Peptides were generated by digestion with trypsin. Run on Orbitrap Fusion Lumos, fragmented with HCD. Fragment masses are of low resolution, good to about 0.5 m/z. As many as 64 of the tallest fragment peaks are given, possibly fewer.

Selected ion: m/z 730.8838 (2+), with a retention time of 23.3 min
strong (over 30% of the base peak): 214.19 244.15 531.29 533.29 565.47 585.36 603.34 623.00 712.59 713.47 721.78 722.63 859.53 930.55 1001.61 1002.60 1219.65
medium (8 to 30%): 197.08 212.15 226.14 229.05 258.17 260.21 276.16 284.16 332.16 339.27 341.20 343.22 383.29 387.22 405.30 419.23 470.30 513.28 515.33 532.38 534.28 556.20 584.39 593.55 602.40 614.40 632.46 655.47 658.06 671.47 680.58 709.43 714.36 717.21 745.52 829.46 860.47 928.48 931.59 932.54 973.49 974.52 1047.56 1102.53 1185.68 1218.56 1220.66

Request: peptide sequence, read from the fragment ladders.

The 2+ precursor at m/z 730.8838 corresponds to a neutral mass of 1459.753 Da.

y series, reading in from the C-terminus, initial value water plus a proton (19.018):
y2 276.16: +257.14 = maybe A + W, or E + K/Q, or R + T; order not shown
y3 405.30: +129.14 = E
y4 533.29: +127.99 = K/Q
y5 632.46: +99.17 = V
y6 745.52: +113.06 = L/I
y7 859.53: +114.01 = N
y8 930.55: +71.02 = A
y9 1001.61: +71.06 = A
Last y -> MH+ (whole peptide): 459.15 = a stretch of undetermined residues

b-ion series, N-terminus onward, starting at 1.007 (a proton):
b? 332.16: +331.15 = a stretch of undetermined residues
b? 531.29: +199.13 = maybe A + K/Q; order not shown
b? 602.40: +71.11 = A
b? 829.46: +227.06 = maybe A + R, or K/Q + V, or L/I + N; order not shown
b? 928.48: +99.02 = V
b? 1185.68: +257.20 = maybe A + W, or E + K/Q, or R + T; order not shown
Difference between MH+ less water and the last b ion: 257.07 = maybe A + W, or E + K/Q, or R + T; order not shown

Joining the ladders at b 332.16 and y 1001.61: 128.00 = K/Q

What the steps support is <gap 331.15>(K/Q)AANLV(K/Q)E<gap 257.14>; they leave the rest open. Any L could be I.

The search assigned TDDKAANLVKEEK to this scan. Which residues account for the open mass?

TDD weighs 331.102, for the gap of 331.15.
EK weighs 257.138, for the gap of 257.14.
Whole peptide: calculated 1459.752 Da, measured 1459.753.

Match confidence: 99%
Interpreted peaks: 258.17 y2-18 | 276.16 y2 | 332.16 b3 | 387.22 y3-18 | 405.30 y3 | 513.28 b5-18 | 515.33 y4-18 | 531.29 b5 | 533.29 y4 | 534.28 y4 13C | 565.47 y10^2 | 584.39 b6-18 or b11-18^2 | 602.40 b6 | 614.40 y5-18 | 623.00 y11^2 | 632.46 y5 | 658.06 b12^2 | 680.58 y12^2 | 721.78 parent-18^2 | 745.52 y6 | 829.46 b8 | 859.53 y7 | 860.47 y7 13C | 928.48 b9 | 930.55 y8 | 931.59 y8 13C | 1001.61 y9 | 1002.60 y9 13C | 1185.68 b11